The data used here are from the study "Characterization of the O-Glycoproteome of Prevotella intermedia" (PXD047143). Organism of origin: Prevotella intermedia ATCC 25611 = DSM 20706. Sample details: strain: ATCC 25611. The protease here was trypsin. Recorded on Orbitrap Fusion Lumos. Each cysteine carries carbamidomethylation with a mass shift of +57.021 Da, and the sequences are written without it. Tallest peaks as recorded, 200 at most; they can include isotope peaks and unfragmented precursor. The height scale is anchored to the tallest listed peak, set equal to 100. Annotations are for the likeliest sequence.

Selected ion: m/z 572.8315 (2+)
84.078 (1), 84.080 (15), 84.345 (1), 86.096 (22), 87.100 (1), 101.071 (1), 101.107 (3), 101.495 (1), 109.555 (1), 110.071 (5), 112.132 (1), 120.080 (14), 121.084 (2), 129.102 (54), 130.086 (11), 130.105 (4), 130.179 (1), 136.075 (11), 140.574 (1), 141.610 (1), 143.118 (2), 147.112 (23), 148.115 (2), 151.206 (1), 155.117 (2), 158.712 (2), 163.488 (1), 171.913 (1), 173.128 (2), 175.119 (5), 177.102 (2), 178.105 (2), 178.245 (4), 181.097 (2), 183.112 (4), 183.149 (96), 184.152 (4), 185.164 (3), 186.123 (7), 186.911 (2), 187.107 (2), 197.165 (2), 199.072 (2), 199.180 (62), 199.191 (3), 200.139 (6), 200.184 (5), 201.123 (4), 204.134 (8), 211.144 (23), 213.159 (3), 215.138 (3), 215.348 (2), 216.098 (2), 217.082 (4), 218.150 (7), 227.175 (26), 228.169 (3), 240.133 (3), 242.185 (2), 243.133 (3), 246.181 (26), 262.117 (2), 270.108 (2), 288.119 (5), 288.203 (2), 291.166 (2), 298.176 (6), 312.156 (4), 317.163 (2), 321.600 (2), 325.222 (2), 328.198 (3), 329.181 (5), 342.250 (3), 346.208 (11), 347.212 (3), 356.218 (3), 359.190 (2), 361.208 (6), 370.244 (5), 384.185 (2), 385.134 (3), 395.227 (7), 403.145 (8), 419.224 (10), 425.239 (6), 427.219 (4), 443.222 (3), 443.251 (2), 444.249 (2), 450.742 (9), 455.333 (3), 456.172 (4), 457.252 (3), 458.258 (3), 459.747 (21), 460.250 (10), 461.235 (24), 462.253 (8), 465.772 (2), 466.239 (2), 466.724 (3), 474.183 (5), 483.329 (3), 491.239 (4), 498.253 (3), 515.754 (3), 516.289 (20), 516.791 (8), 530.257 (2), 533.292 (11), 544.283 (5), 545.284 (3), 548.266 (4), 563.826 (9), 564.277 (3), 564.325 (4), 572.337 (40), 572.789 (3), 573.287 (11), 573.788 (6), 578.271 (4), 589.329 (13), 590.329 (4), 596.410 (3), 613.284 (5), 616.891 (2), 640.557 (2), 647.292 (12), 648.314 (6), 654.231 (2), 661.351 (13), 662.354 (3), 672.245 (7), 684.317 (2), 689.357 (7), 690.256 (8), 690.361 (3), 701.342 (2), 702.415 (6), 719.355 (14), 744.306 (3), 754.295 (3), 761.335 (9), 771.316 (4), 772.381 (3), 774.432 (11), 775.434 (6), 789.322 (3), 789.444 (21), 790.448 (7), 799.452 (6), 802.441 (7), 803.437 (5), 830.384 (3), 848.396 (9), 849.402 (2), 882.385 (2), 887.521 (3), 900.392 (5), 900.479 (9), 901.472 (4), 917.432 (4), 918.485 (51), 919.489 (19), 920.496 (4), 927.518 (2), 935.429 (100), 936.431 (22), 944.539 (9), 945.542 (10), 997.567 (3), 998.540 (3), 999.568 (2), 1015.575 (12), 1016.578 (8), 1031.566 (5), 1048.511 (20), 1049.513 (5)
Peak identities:
147.11  y1
218.15  y2
346.21  y3
461.24  y4
589.33  y5
702.42  y6
789.44  y7
395.23  y7++
918.49  y8
459.75  y8++
1031.57  y9
516.29  y9++
227.18  b2
356.22  b3
443.25  b4
799.45  b7
927.52  b8
129.10  y1-H2O
130.09  y1-NH3
200.14  y2-H2O
201.12  y2-NH3
328.20  y3-H2O
329.18  y3-NH3
443.22  y4-H2O
900.48  y8-H2O
450.74  y8-H2O++
425.24  b4-H2O
199.18  a2
563.83  precursor-H2O++
458.26  int ESLK
84.08  imm K-NH3
86.10  imm L/I
101.07  imm Q
101.11  imm K
87.10  imm L/I M+1
130.11  y1-H2O M+1
148.12  y1 M+1
200.18  a2 M+1
347.21  y3 M+1
460.25  y8++ M+1
516.79  y9++ M+1
564.33  precursor-H2O++ M+1
590.33  y5 M+1
790.45  y7 M+1
919.49  y8 M+1
920.50  y8 M+2
Potential peptides:
* LIESLKDQAK [0.99]
Mods: none
Chemical formula: C50H89N13O17
Monoisotopic mass: 1143.6499 Da
Mass error: -1.3 ppm
Protein: Ribonuclease Y (rny, A0A2M8TSH2)
Residues: 151-160
Organism: Prevotella intermedia
Observed mass: 1143.648 Da
Order not fixed by the main ion series: none